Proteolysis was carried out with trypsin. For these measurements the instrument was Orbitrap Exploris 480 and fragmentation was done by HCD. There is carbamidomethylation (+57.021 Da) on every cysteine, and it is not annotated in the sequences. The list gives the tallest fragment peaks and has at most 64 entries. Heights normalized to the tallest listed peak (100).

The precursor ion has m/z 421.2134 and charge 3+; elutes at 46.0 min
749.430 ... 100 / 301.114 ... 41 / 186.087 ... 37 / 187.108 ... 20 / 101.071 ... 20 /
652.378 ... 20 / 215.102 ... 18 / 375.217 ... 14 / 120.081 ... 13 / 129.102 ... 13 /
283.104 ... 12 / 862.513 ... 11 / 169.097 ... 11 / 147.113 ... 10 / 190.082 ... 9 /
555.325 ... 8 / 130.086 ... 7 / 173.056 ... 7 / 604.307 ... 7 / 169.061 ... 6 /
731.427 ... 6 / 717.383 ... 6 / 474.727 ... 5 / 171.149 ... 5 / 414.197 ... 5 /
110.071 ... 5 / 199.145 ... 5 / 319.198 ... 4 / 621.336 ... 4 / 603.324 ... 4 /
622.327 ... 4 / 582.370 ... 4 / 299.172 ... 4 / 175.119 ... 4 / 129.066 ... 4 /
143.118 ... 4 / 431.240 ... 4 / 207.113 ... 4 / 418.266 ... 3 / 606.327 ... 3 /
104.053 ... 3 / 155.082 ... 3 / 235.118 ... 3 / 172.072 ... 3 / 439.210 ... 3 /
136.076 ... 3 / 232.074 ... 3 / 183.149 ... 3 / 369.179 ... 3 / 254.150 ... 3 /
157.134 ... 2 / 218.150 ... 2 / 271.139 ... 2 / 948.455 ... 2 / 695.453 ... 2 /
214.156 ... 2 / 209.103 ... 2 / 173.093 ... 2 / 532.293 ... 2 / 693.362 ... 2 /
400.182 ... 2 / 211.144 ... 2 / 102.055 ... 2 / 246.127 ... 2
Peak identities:
102.055 → a1
173.093 → a2
175.119 → y1
439.210 → y7^2
474.727 → y8^2
604.307 → y5
717.383 → y6
948.455 → y8
Call: EALACLGDEKR
P(correct): 90%
Other candidates: none found
Error: +4.1 ppm; Backbone bonds with an ion: 5 of 10; Neutral mass: 1260.618 Da
Probably mixed in: VDGQLPPHVTAK (3+), giving y1 147.113, b2 215.102, y2 218.150, y3 319.198, b4 400.182, y4 418.266, y5 555.325, y6 652.378, y7 749.430, y8 862.513